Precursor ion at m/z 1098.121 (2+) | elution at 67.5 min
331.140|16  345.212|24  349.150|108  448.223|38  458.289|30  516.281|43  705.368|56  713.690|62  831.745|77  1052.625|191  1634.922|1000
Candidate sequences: {"NSFVLPSLGIDPELALALPTK": "good, 90%"}
Modified residues: none; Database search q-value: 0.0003; Measured neutral mass: 2194.227 Da
Annotated peaks: 345.212 -> y3, 458.289 -> y4, 1052.625 -> y10, 1634.922 -> y16, 349.150 -> b3, 448.223 -> b4, 331.140 -> b3-H2O

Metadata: Proteins were cut into peptides with trypsin. Acquired on Q Exactive.